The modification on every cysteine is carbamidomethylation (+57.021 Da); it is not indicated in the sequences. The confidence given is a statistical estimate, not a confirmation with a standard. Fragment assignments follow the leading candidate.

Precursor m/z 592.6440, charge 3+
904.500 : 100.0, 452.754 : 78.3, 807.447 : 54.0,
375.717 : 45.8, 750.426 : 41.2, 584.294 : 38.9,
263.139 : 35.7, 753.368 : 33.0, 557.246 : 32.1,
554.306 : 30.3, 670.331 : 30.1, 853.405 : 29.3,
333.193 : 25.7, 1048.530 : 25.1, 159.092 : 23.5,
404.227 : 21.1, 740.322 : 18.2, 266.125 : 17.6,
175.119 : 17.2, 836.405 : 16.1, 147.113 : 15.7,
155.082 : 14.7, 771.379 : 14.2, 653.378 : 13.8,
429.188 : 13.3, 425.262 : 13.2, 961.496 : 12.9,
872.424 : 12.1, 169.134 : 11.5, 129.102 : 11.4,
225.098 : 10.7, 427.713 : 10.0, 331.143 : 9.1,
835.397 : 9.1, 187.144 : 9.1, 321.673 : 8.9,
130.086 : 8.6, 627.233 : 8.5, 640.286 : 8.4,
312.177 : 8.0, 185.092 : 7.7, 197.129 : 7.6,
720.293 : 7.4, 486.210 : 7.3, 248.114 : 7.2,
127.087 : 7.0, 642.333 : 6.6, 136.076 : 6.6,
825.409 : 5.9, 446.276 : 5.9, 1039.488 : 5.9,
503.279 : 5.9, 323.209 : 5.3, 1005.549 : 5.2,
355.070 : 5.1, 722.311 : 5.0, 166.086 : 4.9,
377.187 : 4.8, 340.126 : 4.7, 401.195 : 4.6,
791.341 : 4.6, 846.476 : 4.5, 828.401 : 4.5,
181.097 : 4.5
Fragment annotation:
ion	m/z
PG-CO internal	127.087
Imm-Y	136.076
PG internal	155.082
PV-CO internal	169.134
y1	175.119
PV internal	197.129
b3-H2O	248.114
b3	266.125
y2	312.177
y6^2+	375.717
b8-H2O^2+	377.187
a4	401.195
y7^2+	404.227
y3	425.262
b9-H2O^2+	427.713
b4	429.188
y8^2+	452.754
b5	486.210
y9^2+	503.279
y4	554.306
b6	557.246
a7	642.333
y5	653.378
b7	670.331
y6	750.426
b8-H2O	753.368
b8	771.379
y7	807.447
b9	872.424
y8	904.500
y9	1005.549
Ranked matches:
- GAHYGALTTPGPVELHR (0.99)
Calculated mass: 1774.9115 Da; Error: -0.7 ppm; Protein: UDP-N-acetylmuramoyl-L-alanyl-D-glutamate--2,6-diaminopimelate ligase (murE, A0A3G8M4P9); Position in protein: 139-155; Neutral mass: 1774.910 Da; Order taken from the database: G1-H3
Likely interfering peptide: HSDTGELLWK, charge 2, m/z 593.30; its peaks: y1 147.113, b2 225.098, y2 333.193, b3 340.126, y3 446.276, b6 627.233, b7 740.322, y7 846.476, b8 853.405, y8 961.496, b9 1039.488, y9 1048.530

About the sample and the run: This sample is of Methylocystis hydrogenophila origin. Proteins were digested with trypsin. Measurements were performed with Q Exactive as the instrument.